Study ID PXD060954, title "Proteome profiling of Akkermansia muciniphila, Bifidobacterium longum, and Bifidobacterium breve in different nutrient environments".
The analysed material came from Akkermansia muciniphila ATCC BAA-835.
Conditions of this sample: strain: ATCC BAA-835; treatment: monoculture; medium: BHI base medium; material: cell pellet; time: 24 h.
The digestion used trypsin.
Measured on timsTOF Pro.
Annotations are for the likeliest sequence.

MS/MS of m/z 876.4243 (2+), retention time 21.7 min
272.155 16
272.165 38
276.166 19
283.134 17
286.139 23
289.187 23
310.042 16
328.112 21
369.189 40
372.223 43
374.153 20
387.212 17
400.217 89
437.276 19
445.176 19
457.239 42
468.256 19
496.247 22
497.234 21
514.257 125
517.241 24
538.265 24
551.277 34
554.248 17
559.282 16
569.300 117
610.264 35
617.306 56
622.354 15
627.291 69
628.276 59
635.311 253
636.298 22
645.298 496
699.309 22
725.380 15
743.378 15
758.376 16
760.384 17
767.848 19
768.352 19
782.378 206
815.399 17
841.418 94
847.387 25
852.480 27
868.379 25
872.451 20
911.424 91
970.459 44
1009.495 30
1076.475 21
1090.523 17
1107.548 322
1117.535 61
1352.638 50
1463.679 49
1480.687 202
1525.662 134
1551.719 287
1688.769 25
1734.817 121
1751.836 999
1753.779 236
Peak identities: {"276.17": "y2", "538.27": "y4", "635.31": "y5", "782.38": "y6", "911.42": "y7", "1107.55": "y9", "1352.64": "y12", "1480.69": "y13", "1551.72": "y14", "272.17": "b3", "400.22": "b4", "457.24": "b5", "514.26": "b6", "645.30": "b7", "841.42": "b9", "970.46": "b10", "1117.54": "b11", "617.31": "y5-H2O", "1090.52": "y9-NH3", "1463.68": "y13-NH3", "767.85": "y14-NH3 2+", "496.25": "b6-H2O", "497.23": "b6-NH3", "627.29": "b7-H2O", "628.28": "b7-NH3", "372.22": "a4", "1751.84": "precursor", "768.35": "y14-NH3 2+ 13C"}
Proposed peptide: SIAQGGMPVEFPDFTR (prob. 99%)
PTMs: none | Calculated mass: 1750.8349 Da | Error: -0.5 ppm | Intensity explained: 75% | Bond coverage: 11 of 15 | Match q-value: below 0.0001 | Protein's organism: Akkermansia muciniphila